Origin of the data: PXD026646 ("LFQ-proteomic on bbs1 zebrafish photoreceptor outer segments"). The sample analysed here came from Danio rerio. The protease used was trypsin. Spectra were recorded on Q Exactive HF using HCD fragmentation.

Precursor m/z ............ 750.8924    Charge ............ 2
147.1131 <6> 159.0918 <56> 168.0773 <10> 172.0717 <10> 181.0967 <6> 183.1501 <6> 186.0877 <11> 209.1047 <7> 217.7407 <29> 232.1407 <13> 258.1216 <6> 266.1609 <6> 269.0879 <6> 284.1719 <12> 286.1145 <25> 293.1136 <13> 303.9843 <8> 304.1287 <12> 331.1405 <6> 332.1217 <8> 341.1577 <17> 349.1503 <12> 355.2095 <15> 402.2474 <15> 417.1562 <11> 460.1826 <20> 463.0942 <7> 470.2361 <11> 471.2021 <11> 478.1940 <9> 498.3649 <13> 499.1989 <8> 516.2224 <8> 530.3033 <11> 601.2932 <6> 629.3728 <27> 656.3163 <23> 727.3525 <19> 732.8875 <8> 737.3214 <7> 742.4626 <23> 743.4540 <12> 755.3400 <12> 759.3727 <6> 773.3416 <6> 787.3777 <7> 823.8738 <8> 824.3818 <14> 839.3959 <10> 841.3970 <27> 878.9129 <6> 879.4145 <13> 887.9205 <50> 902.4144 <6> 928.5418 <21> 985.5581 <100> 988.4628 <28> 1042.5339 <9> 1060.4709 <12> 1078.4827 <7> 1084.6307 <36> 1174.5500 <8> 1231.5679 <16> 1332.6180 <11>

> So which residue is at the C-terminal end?
Arginine, R.

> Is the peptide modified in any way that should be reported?
Modifications to report: none.

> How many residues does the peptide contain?
Length: 14 residues.

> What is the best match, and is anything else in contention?
1. GNNMVGWIVQGLGR	firm

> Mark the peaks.
159.0918 (immonium W), 172.0717 (b2), 232.1407 (y2), 258.1216 (a3), 269.0879 (b3-NH3), 286.1145 (b3), 402.2474 (y4), 417.1562 (b4), 499.1989 (b5-NH3), 516.2224 (b5), 530.3033 (y5), 629.3728 (y6), 742.4626 (y7), 928.5418 (y8), 985.5581 (y9), 1084.6307 (y10)
Probably mixed in: QGYEPPTFTGWFNAWDAHK (3+, m/z 751.34): 147.1131 (y1), 186.0877 (b2), 284.1719 (y2), 349.1503 (b3), 355.2095 (y3), 470.2361 (y4), 478.1940 (b4), 656.3163 (y5), 727.3525 (y6), 773.3416 (b7), 841.3970 (y7), 988.4628 (y8), 1078.4827 (b10), 1174.5500 (y9), 1231.5679 (y10), 1332.6180 (y11)